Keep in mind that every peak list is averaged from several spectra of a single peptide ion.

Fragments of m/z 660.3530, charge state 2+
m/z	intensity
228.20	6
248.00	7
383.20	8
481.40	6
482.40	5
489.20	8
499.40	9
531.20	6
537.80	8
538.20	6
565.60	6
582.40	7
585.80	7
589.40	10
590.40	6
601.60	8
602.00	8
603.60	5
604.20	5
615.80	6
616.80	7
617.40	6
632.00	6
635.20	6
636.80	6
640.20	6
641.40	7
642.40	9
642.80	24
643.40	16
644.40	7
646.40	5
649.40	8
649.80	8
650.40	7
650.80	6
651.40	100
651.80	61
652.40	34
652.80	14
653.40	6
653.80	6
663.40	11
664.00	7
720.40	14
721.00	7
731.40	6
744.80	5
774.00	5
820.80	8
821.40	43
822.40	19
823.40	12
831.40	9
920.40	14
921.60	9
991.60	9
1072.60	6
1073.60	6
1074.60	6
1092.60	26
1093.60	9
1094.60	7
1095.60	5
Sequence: VQTAVTMNQVTK
Assignment confidence: 0.99
Could also be: -
Modifications: none; Formula: C55H98N16O19S; Monoisotopic mass: 1318.6915 Da; Explained intensity: 42%; Cleavages seen: 7 of 11; Source protein: Charged multivesicular body protein 1b (chmp1b, Q7ZVB1); Taxon: Danio rerio; Order not shown by the fragments: V1-Q2, N8-V10, T11-K12
Explained peaks: 228.20: b2, 383.20: b4-NH3, 481.40: b5-H2O, 499.40: b5, 537.80: y10-H2O 2+, 582.40: b6-H2O, 589.40: y5, 651.40: p-H2O 2+, 720.40: y6, 731.40: b7, 821.40: y7, 822.40: y7 isotope, 920.40: y8, 921.60: y8 isotope, 991.60: y9, 1072.60: b10, 1092.60: y10, 1093.60: y10 isotope

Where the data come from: The sample was sourced from Danio rerio. Fragmentation technique: CID. Fragment masses are of low resolution, good to about 0.5 m/z.